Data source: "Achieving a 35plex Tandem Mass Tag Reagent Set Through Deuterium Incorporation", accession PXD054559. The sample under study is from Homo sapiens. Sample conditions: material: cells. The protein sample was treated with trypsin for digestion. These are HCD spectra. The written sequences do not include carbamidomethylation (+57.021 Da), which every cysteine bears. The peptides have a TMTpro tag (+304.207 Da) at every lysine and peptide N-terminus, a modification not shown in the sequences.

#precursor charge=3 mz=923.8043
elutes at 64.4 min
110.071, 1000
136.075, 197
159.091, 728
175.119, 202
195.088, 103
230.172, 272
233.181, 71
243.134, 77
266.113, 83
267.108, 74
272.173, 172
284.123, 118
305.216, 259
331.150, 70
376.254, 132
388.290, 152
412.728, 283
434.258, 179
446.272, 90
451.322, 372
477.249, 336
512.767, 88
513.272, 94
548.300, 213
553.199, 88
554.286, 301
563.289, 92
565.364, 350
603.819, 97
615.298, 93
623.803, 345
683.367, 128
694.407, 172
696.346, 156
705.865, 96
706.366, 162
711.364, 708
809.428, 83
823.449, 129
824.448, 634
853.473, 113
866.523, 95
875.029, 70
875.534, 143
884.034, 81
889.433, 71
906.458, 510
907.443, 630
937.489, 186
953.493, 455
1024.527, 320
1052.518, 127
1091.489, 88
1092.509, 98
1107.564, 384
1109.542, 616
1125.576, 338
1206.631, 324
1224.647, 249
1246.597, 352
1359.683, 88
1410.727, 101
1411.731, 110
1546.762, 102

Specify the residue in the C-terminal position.
Lysine (K).

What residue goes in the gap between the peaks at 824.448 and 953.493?
A difference of 129.045 is observed; it matches glutamate (E), residue mass 129.043.

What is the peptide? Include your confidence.
1) ENYLEATVWIHGDNEENK [confident]

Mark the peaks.
110.071 imm(H), 136.075 imm(Y), 159.091 imm(W), 195.088 internal-HG, 243.134 internal-LE, 305.216 tag ion, 434.258 b1, 451.322 y1, 548.300 b2, 565.364 y2, 623.803 y8^2+, 683.367 a3, 694.407 y3, 711.364 b3, 823.449 y4, 824.448 b4, 937.489 y5, 953.493 b5, 1024.527 b6, 1052.518 y6, 1092.509 y7-NH3, 1107.564 b7-H2O, 1109.542 y7, 1125.576 b7, 1206.631 b8-H2O, 1224.647 b8, 1246.597 y8, 1359.683 y9, 1410.727 b9, 1411.731 b9 isotope